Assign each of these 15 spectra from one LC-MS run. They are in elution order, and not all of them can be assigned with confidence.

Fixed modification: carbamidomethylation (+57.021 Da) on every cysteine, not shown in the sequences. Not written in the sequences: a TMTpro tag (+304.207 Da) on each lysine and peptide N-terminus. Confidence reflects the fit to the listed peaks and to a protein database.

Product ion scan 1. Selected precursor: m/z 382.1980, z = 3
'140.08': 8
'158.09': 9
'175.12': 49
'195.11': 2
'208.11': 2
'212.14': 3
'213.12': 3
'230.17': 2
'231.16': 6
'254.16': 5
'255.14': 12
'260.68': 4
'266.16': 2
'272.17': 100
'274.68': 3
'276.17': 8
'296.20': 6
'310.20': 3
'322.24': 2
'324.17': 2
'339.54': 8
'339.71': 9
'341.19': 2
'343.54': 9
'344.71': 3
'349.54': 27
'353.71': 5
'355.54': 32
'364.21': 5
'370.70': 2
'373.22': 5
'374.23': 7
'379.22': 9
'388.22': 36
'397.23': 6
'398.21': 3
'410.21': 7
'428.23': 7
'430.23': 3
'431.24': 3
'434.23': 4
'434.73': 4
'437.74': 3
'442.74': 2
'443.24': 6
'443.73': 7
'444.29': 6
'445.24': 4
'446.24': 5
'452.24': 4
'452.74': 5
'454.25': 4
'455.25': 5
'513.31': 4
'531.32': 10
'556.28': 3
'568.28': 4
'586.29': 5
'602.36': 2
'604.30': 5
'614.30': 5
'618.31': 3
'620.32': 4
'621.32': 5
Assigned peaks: y1 +R at 175.12 | y2 +P at 272.17 | b1++ +R at 231.16 | b2++ +S at 274.68 | b3++ +A at 310.20 | b4++ +S at 353.71 | y1-NH3 at 158.09 | y2-H2O at 254.16 | y2-NH3 at 255.14 | y3-H3PO4 at 341.19 | y4-H3PO4 at 428.23 | y6-H3PO4 at 586.29 | b2-NH3 at 531.32 | b2-NH3++ at 266.16 | b3-NH3 at 602.36 | b4-H2O++ at 344.71 | b5-H3PO4++ at 388.22 | p-H3PO4+++ at 349.54
Peptide call: RSASS(ph)PR (98%)
Precursor error: -0.0 ppm; Residues whose order the peaks leave open: none

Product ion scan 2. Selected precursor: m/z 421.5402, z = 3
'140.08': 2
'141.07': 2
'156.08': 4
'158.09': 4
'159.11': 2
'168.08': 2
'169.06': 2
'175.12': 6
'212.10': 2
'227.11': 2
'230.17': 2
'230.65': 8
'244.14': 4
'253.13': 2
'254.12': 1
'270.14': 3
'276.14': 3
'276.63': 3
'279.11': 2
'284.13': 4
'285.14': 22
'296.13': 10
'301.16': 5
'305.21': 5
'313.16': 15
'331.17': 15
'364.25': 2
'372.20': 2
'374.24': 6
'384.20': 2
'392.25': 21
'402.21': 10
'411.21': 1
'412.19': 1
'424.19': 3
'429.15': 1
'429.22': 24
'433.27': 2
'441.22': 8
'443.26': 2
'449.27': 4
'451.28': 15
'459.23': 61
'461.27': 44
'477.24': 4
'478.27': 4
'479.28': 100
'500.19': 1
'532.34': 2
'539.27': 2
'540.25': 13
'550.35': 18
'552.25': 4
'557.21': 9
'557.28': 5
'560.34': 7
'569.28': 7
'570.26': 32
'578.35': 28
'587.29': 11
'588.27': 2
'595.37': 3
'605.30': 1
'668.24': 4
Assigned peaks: y1 +R at 175.12 | y3 +SS(ph) at 429.15 | y4 +A at 500.19 | y5 +G at 557.21 | y5++ at 279.11 | b1 +S at 392.25 | b2 +S at 479.28 | b3 +V at 578.35 | y1-NH3 at 158.09 | y2-H3PO4 at 244.14 | y3-H3PO4 at 331.17 | y4-H3PO4 at 402.21 | y5-H3PO4 at 459.23 | y6-H3PO4 at 587.29 | y6-NH3 at 668.24 | b2-H2O at 461.27 | b3-H2O at 560.34 | a1 at 364.25 | a2 at 451.28 | a3 at 550.35 | tag ion at 305.21
Peptide call: SSVQGASS(ph)R (90%) / SSVQGAS(ph)SR (10%)
Too few site-determining ions to place the modification firmly.
Precursor error: -0.1 ppm; Protein match: BAG family molecular chaperone regulator 3 (BAG3, O95817); Residues whose order the peaks leave open: S7-S8

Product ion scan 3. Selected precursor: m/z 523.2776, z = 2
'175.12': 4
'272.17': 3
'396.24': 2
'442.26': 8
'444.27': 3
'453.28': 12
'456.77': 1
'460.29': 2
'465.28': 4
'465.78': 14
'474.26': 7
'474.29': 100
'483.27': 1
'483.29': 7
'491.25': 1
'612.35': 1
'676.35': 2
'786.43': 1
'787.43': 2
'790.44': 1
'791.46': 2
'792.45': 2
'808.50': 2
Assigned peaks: -
Peptide call: no reliable match

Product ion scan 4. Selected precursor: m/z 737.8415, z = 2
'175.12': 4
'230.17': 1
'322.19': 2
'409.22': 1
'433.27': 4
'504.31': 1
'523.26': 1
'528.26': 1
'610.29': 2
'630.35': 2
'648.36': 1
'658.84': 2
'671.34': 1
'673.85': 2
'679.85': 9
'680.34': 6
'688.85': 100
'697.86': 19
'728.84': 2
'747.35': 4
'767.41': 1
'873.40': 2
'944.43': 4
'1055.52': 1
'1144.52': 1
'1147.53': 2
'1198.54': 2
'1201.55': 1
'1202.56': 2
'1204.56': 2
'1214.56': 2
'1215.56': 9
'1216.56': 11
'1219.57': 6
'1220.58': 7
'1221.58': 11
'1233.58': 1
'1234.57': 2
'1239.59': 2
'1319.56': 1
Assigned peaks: y1 +R at 175.12 | y2 +F at 322.19 | y3 +S at 409.22 | y4 +N at 523.26 | y5 +S at 610.29 | y6 +H at 747.35 | b1 +Q at 433.27 | b2 +A at 504.31 | y8-H3PO4 at 873.40 | y9-H3PO4 at 944.43 | b4-H3PO4 at 630.35 | b5-H3PO4 at 767.41 | b8-H3PO4 at 1055.52 | b8-H3PO4++ at 528.26 | p-H3PO4++ at 688.85 | p-H2O++ at 728.84
Peptide call: QAGS(ph)HSNSFR (98%)
Precursor error: -0.1 ppm; Protein match: Receptor-type tyrosine-protein phosphatase alpha (PTPRA, P18433); Residues whose order the peaks leave open: G3-S4

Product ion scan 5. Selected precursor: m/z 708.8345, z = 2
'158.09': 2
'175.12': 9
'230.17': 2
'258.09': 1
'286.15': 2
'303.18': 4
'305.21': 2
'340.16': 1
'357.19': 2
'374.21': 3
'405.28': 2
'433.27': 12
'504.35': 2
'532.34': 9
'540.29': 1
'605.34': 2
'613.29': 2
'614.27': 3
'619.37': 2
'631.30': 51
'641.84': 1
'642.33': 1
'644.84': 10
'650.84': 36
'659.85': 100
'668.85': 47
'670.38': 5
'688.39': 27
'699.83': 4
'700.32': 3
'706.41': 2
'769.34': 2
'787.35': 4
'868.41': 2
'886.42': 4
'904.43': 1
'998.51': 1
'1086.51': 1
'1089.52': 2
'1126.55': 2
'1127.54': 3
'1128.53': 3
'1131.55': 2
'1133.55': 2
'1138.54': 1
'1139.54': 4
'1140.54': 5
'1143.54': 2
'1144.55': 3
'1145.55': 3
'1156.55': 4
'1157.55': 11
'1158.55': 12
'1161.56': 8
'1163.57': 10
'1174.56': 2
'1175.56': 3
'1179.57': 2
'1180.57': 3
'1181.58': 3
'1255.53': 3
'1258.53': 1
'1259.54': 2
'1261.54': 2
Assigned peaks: y1 +R at 175.12 | y2 +Q at 303.18 | y3 +A at 374.21 | y5 +PC at 631.30 | b1 +Q at 433.27 | b2 +V at 532.34 | b3 +S at 619.37 | y1-NH3 at 158.09 | y2-NH3 at 286.15 | y3-NH3 at 357.19 | y5-NH3 at 614.27 | y7-H3PO4 at 787.35 | y8-H3PO4 at 886.42 | b4-H3PO4 at 688.39 | b4-NH3 at 769.34 | a1 at 405.28 | a2 at 504.35 | p-H3PO4++ at 659.85 | p-H2O++ at 699.83 | p-NH3++ at 700.32 | internal PC at 258.09 | tag ion at 305.21
Peptide call: QVSS(ph)PCAQR (99%)
Precursor error: -0.6 ppm; Protein match: SANT and BTB domain regulator of class switch recombination (SANBR, Q6NSI8); Residues whose order the peaks leave open: P5-C6

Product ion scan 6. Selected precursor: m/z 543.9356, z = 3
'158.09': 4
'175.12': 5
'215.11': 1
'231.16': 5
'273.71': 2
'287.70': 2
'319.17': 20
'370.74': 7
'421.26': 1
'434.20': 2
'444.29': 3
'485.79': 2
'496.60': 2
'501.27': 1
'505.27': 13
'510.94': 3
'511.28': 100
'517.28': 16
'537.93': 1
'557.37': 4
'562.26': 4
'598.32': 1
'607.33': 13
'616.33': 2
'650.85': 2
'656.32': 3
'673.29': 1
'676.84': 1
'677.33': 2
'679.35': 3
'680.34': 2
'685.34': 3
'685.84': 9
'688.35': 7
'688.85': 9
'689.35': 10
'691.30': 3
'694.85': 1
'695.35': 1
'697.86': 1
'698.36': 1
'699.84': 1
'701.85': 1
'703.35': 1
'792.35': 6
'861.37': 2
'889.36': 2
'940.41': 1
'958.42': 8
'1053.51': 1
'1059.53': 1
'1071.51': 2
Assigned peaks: y1 +R at 175.12 | y3 +SG at 319.17 | y4 +D at 434.20 | y5 +Q at 562.26 | y6 +E at 691.30 | y7 +T at 792.35 | b1++ +R at 231.16 | b2++ +L at 287.70 | b8++ at 656.32 | b9++ +S at 699.84 | y1-NH3 at 158.09 | y2-NH3 at 215.11 | y6-H2O at 673.29 | y8-H3PO4 at 861.37 | y9-H3PO4 at 958.42 | y10-H3PO4 at 1071.51 | b2-NH3 at 557.37 | b4-H3PO4++ at 370.74 | b5-H3PO4++ at 421.26 | b6-H3PO4++ at 485.79 | b8-H3PO4++ at 607.33 | b9-H3PO4++ at 650.85 | b10-H3PO4++ at 679.35 | p-H3PO4+++ at 511.28 | p-H2O+++ at 537.93
Peptide call: RLPS(ph)TEQDSGR (99%)
Precursor error: +0.3 ppm; Protein match: Zinc finger protein 40 (HIVEP1, P15822); Residues whose order the peaks leave open: P3-S4

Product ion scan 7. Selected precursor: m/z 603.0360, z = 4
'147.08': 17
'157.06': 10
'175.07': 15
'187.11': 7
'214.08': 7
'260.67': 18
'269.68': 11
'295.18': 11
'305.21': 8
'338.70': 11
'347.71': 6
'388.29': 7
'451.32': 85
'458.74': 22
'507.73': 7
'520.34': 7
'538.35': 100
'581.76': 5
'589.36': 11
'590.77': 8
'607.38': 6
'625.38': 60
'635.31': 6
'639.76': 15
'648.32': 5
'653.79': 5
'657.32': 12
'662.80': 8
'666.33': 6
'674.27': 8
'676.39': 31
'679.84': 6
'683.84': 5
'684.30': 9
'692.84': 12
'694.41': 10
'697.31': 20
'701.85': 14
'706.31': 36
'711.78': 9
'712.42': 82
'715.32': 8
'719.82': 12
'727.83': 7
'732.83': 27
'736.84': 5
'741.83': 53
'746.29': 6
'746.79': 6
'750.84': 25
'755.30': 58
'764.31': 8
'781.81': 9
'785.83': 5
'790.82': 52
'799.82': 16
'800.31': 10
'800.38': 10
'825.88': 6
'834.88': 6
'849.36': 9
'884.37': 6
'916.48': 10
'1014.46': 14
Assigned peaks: y1 +K at 451.32 | y2 +S at 538.35 | y2++ at 269.68 | y3 +S at 625.38 | y4 +S at 712.42 | b11++ at 764.31 | b12++ +A at 799.82 | b13++ +V at 849.36 | y2-H2O at 520.34 | y2-H2O++ at 260.67 | y3-H2O at 607.38 | y4-H2O at 694.41 | y4-H2O++ at 347.71 | b6-H3PO4 at 1014.46 | b6-H3PO4++ at 507.73 | b8-H2O++ at 639.76 | b10-H2O++ at 711.78 | b11-H3PO4++ at 715.32 | b11-H2O++ at 755.30 | b12-H3PO4++ at 750.84 | b12-H2O++ at 790.82 | b14-NH3++ at 884.37 | internal SS-CO at 147.08 | internal SS-H2O at 157.06 | internal SS at 175.07 | internal VS at 187.11 | tag ion at 305.21
Peptide call: TS(ph)RDTS(ph)PSSGSAVSSSK (30%) / TSRDT(ph)S(ph)PSSGSAVSSSK (25%) / T(ph)SRDTS(ph)PSSGSAVSSSK (15%) / TS(ph)RDT(ph)SPSSGSAVSSSK (5%)
Too few site-determining ions to place the modification firmly.

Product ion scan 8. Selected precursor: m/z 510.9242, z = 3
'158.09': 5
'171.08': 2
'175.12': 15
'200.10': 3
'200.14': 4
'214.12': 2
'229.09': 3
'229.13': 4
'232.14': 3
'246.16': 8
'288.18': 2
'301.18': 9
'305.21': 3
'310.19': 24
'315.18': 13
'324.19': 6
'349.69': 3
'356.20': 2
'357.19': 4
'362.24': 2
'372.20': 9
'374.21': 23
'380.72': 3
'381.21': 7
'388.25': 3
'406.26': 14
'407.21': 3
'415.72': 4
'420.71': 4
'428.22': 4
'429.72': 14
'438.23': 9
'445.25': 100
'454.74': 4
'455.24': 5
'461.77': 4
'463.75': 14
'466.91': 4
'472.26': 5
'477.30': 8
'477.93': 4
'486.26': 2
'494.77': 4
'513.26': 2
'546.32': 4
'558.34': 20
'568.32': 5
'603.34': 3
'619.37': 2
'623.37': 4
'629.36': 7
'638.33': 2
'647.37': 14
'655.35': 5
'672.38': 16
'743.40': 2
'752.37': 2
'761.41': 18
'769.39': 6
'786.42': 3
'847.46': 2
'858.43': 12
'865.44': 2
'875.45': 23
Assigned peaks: y1 +R at 175.12 | y2 +A at 246.16 | y3 +Q at 374.21 | y4 +A at 445.25 | y5 +I at 558.34 | y6 +N at 672.38 | y7 +N at 786.42 | b1 +T at 406.26 | b2 +A at 477.30 | y1-NH3 at 158.09 | y2-NH3 at 229.13 | y3-H2O at 356.20 | y3-NH3 at 357.19 | y4-NH3 at 428.22 | y6-NH3 at 655.35 | y7-NH3 at 769.39 | b3-H3PO4 at 546.32 | b4-H3PO4 at 647.37 | b5-H3PO4 at 761.41 | b6-H3PO4 at 875.45 | internal AQ at 200.10 | internal NN at 229.09 | tag ion at 305.21
Peptide call: TAS(ph)TNNIAQAR (85%) / TAST(ph)NNIAQAR (10%)
Too few site-determining ions to place the modification firmly.
Precursor error: -1.0 ppm; Protein match: Guanine nucleotide-binding protein G(I)/G(S)/G(O) subunit gamma-12 (GNG12, Q9UBI6); Residues whose order the peaks leave open: S3-T4

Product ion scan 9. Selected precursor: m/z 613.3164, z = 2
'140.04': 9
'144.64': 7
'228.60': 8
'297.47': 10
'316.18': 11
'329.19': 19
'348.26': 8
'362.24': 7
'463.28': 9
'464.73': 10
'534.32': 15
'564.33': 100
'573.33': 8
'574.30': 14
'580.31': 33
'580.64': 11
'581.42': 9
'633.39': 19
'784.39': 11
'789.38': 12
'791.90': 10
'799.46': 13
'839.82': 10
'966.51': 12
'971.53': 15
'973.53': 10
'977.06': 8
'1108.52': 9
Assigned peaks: -
Peptide call: no confident match

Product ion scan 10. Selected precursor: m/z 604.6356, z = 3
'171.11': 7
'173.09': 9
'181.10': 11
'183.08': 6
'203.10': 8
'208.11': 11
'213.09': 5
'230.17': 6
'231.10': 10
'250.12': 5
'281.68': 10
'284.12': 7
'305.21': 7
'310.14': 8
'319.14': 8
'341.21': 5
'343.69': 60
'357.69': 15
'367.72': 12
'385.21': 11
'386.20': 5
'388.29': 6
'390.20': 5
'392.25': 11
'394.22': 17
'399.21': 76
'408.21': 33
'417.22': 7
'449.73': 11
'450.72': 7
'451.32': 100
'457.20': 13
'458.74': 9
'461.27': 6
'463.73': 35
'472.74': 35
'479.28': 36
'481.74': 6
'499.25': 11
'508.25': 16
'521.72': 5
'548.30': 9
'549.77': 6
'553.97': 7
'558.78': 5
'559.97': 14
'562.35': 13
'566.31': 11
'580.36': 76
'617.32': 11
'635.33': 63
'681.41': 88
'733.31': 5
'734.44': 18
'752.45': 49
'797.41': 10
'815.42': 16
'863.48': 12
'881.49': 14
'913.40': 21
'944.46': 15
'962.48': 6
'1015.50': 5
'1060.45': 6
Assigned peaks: y1 +K at 451.32 | y2 +E at 580.36 | y3 +T at 681.41 | y3++ at 341.21 | y4 +A at 752.45 | y5 +E at 881.49 | b1 +S at 392.25 | b2 +S at 479.28 | b3 +S at 566.31 | b4 +S(ph) at 733.31 | b7 +PTE at 1060.45 | y2-H2O at 562.35 | y2-H2O++ at 281.68 | y4-H2O at 734.44 | y4-H2O++ at 367.72 | y5-H2O at 863.48 | b2-H2O at 461.27 | b3-H2O at 548.30 | b4-H3PO4 at 635.33 | b6-H2O at 913.40 | b7-H3PO4 at 962.48 | internal AT at 173.09 | internal TE-CO at 203.10 | internal TE-H2O at 213.09 | internal TE at 231.10 | tag ion at 305.21
Peptide call: SSSS(ph)PTEATEK (95%)
Precursor error: +0.2 ppm; Protein match: C-type mannose receptor 2 (MRC2, Q9UBG0); Residues whose order the peaks leave open: P5-T6

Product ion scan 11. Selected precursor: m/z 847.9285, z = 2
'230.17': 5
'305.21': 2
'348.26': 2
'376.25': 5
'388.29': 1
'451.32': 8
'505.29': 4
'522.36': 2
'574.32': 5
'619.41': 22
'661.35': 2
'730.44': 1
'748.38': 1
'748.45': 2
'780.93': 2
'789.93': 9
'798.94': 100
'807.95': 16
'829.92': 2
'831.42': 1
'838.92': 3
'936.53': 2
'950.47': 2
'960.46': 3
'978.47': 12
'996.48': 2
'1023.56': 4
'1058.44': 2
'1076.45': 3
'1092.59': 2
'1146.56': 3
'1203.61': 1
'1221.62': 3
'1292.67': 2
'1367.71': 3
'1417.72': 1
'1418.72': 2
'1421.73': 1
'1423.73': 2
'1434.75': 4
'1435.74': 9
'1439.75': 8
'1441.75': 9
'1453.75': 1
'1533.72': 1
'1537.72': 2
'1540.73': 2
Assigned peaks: y1 +K at 451.32 | y2 +A at 522.36 | y3 +P at 619.41 | y4 +E at 748.45 | y6 +ST at 936.53 | y7 +S at 1023.56 | b1 +A at 376.25 | b2 +E at 505.29 | b7 at 1076.45 | y4-H2O at 730.44 | y8-H3PO4 at 1092.59 | y9-H3PO4 at 1221.62 | b3-H3PO4 at 574.32 | b4-H3PO4 at 661.35 | b5-H3PO4 at 748.38 | b7-H3PO4 at 978.47 | b7-H2O at 1058.44 | b9-H3PO4 at 1146.56 | a1 at 348.26 | p-H3PO4++ at 798.94 | p-H2O++ at 838.92 | tag ion at 305.21
Peptide call: AES(ph)SSTEPAK (98%)
Precursor error: +0.2 ppm; Residues whose order the peaks leave open: S5-T6

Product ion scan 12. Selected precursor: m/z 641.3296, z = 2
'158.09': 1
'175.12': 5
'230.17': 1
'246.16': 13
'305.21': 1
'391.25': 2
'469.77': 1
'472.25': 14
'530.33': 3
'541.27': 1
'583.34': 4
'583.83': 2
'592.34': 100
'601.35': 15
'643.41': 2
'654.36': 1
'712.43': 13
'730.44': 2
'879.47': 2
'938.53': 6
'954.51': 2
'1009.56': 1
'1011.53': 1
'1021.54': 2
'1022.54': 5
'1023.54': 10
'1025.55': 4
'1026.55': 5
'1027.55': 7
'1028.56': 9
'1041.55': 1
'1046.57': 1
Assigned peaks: y1 +R at 175.12 | b2 +QP at 530.33 | b3 +L at 643.41 | y1-NH3 at 158.09 | y5-H3PO4 at 541.27 | y6-H3PO4 at 654.36 | b7-H3PO4 at 1009.56 | p-H3PO4++ at 592.34 | tag ion at 305.21
Peptide call: QPLT(ph)EGPR (40%)

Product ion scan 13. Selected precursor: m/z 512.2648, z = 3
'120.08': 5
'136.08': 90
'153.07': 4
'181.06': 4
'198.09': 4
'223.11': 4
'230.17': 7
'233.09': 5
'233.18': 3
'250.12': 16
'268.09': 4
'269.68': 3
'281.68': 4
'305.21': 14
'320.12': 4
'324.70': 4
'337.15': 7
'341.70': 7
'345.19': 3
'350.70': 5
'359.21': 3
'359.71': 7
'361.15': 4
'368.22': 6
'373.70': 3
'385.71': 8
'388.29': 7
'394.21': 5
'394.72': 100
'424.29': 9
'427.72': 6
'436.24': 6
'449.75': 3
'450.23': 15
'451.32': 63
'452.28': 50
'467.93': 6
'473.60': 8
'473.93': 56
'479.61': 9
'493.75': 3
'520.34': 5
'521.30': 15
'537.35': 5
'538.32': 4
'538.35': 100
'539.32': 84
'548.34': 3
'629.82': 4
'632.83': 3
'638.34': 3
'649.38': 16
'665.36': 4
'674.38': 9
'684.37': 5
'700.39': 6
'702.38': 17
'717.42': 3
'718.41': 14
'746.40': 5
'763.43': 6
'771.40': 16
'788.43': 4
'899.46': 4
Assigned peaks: y1 +K at 451.32 | y2 +S at 538.35 | y2++ at 269.68 | b1 +F at 452.28 | b2 +S at 539.32 | b3 +Y at 702.38 | y2-H2O at 520.34 | y3-NH3 at 649.38 | y3-H2O++ at 324.70 | y4-H3PO4++ at 368.22 | y5-H3PO4++ at 449.75 | b2-H2O at 521.30 | b3-H2O at 684.37 | b4-H3PO4 at 771.40 | b5-H3PO4 at 899.46 | a1 at 424.29 | a3 at 674.38 | p-H3PO4+++ at 479.61 | immonium F at 120.08 | immonium Y at 136.08 | tag ion at 305.21
Peptide call: FSYS(ph)QSK (99%)
Precursor error: +0.0 ppm; Protein match: Serine/arginine-rich splicing factor 12 (SRSF12, Q8WXF0); Residues whose order the peaks leave open: S4-Q5

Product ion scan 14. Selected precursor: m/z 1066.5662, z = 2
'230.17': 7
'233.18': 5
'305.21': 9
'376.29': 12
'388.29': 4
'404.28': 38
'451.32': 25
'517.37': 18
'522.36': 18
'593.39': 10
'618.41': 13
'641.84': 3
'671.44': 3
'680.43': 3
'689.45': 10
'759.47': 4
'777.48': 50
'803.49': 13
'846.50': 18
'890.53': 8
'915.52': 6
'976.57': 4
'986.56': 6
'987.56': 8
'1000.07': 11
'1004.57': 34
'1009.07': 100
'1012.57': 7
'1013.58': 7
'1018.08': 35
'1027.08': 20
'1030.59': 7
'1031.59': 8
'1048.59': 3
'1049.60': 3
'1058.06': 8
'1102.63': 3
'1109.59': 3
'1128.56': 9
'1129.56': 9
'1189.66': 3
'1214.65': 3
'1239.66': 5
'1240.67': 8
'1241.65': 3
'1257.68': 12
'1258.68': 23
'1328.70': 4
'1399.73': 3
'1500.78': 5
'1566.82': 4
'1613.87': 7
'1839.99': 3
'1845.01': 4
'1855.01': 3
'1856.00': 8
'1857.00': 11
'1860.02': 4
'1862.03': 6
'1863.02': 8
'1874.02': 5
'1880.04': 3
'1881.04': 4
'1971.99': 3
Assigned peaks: y1 +K at 451.32 | y2 +A at 522.36 | y3 +A at 593.39 | y4 +S at 680.43 | y5 +P at 777.48 | y8 +PSS(ph) at 1128.56 | b1 +V at 404.28 | b2 +L at 517.37 | b3 +T at 618.41 | b4 +A at 689.45 | b5 +N at 803.49 | b6 +S at 890.53 | b7 +N at 1004.57 | y5-H2O at 759.47 | y6-H3PO4 at 846.50 | y8-H3PO4 at 1030.59 | b4-H2O at 671.44 | b7-H2O at 986.56 | b10-H3PO4 at 1257.68 | a1 at 376.29 | a7 at 976.57 | p-NH3++ at 1058.06 | tag ion at 305.21 | y8-H3PO4 isotope at 1031.59 | y8 isotope at 1129.56
Peptide call: VLTANSNPSS(ph)PSAAK (95%)
Precursor error: +0.3 ppm; Protein match: MRG/MORF4L-binding protein (MRGBP, Q9NV56); Residues whose order the peaks leave open: P8-S10

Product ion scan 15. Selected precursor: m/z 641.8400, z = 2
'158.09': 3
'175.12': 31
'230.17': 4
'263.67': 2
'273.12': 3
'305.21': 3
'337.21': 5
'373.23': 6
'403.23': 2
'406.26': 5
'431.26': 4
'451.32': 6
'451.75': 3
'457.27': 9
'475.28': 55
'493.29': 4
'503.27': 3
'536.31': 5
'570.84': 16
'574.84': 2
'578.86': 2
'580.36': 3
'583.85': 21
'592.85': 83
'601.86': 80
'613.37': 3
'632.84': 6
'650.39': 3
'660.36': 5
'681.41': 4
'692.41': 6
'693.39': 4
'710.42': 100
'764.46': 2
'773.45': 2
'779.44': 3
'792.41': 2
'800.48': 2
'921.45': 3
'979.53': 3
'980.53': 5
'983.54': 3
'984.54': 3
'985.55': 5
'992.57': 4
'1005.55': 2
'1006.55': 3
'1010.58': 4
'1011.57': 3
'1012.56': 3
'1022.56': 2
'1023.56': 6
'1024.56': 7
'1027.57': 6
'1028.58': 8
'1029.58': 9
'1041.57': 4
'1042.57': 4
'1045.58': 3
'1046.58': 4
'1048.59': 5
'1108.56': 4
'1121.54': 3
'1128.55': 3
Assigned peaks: y1 +R at 175.12 | y3 +LD at 403.23 | y5 +PL at 613.37 | y6 +P at 710.42 | b1 +T at 406.26 | b7 at 1108.56 | y1-NH3 at 158.09 | y2-NH3 at 273.12 | y6-H2O at 692.41 | y6-NH3 at 693.39 | y7-H3PO4 at 779.44 | b2-H3PO4 at 475.28 | b7-H3PO4 at 1010.58 | p-H3PO4++ at 592.85 | p-H2O++ at 632.84 | internal PPLLD at 536.31 | tag ion at 305.21
Peptide call: TS(ph)PPLLDR (99%)
Precursor error: -0.0 ppm; Protein match: Serine/arginine repetitive matrix protein 2 (SRRM2, Q9UQ35); Residues whose order the peaks leave open: P4-L5, L6-D7

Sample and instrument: Source species: Homo sapiens. Experimental condition: run type: fraction series; extract: Fe-NTA phosphopeptide enrichment; fraction: 21. Enzyme used for proteolysis: trypsin. Acquisition details: instrument Orbitrap Ascend, fragmentation HCD.